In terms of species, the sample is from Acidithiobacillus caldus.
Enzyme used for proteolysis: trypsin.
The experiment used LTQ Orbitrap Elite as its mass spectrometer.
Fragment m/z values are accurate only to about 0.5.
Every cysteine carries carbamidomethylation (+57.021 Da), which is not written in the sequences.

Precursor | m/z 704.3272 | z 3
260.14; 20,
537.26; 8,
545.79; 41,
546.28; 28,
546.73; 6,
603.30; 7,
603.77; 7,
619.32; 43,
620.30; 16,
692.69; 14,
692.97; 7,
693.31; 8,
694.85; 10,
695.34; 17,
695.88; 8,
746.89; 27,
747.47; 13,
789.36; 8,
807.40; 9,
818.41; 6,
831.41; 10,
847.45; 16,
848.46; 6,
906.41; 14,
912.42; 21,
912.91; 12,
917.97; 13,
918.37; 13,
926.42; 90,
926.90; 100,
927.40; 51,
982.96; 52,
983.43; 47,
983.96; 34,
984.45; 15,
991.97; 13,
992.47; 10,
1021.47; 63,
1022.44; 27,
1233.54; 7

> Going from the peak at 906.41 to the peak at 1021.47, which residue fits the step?
With a residue mass of 115.03, aspartate (D) matches the gap of 115.06.

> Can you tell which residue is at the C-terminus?
It is lysine (K).

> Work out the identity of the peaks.
847.45 [y7], 545.79 [y9²⁺], 603.30 [y10²⁺], 746.89 [y13²⁺], 912.42 [y16²⁺], 619.32 [b5], 807.40 [b7], 906.41 [b8], 1021.47 [b9], 818.41 [b14²⁺], 926.42 [b16²⁺], 982.96 [b17²⁺], 789.36 [b7-H2O], 260.14 [y2 or a2], 620.30 [b5 iso1], 848.46 [y7 iso1], 1022.44 [b9 iso1]

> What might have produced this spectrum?
MRESDSTVDNESQRSELK
Estimated confidence: 0.99